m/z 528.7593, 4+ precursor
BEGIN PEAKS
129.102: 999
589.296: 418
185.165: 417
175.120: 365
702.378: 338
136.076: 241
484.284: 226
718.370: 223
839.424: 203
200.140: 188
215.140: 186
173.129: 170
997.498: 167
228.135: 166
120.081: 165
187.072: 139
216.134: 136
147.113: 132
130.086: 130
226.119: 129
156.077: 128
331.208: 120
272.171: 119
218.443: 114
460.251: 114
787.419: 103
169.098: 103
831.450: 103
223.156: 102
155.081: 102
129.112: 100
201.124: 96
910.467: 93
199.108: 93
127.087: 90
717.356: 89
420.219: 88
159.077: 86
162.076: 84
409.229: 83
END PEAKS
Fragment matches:
175.12  y1
331.21  y3
460.25  y4
589.30  y5
702.38  y6
839.42  y7
420.22  y7++
910.47  y8
997.50  y9
185.17  a2
129.11  immonium R
Putative IDs:
- VLESKDADDAASAHIEEGVR, highly likely
Modifications: none; Precursor error: -2.4 ppm; Share of listed intensity explained: 34%; Backbone bonds with an ion: 8 of 19; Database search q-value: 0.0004; Observed mass: 2111.008 Da

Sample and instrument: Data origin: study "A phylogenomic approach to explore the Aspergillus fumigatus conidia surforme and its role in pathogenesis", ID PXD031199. Sample conditions: material: conidial surface peptides (trypsin shaving); medium: potato dextrose agar. Protease used: trypsin. Spectrometer: Q Exactive HF.